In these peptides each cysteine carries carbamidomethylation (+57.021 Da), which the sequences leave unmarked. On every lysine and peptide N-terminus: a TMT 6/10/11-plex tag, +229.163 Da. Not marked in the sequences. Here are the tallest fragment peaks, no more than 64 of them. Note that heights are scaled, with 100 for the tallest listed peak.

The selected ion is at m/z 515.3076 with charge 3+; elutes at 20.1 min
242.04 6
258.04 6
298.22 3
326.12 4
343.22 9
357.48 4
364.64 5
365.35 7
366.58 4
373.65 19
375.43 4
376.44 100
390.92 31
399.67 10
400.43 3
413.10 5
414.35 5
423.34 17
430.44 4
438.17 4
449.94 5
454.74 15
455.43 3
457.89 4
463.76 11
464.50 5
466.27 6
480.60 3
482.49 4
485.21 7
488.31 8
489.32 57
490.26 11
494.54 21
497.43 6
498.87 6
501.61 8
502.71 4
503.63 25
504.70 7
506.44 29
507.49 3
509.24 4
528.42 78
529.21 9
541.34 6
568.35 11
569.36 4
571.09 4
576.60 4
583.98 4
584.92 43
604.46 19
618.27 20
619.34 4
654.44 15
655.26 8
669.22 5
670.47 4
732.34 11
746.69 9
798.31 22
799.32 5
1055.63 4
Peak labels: 376.44 is y1, 528.42 is b7^2, 489.32 is y2, 584.92 is b8^2, 390.92 is b5-H2O^2, 798.31 is b5, 618.27 is y3, 373.65 is y4^2, 454.74 is b6-H2O^2, 490.26 is y2 iso1, 568.35 is b3, 463.76 is b6^2, 399.67 is b5^2, 343.22 is b1, 799.32 is b5 iso1, 1055.63 is b7, 619.34 is y3 iso1, 569.36 is b3 iso1
Candidate: LPQTEQELK, 99%
Elemental formula: C63[13C]8H120N14[15N]2O21; Matched intensity: 57%; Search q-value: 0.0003; Species: Homo sapiens; Order taken from the database: P2-Q3, T4-E5

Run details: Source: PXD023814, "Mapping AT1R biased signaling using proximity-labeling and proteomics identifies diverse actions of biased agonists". Sampled organism(s): Homo sapiens. Conditions of this sample: material: cells (streptavidin-enriched proximity-labeled proteins); genotype: doxycycline-inducible AT1R-APEX overexpression; extract: biotin-streptavidin enrichment; method: TMT multiplexed labeling, Orbitrap. Cleavage enzyme: trypsin. The method of fragmentation was CID. Expect fragment mass errors of up to 0.5 m/z.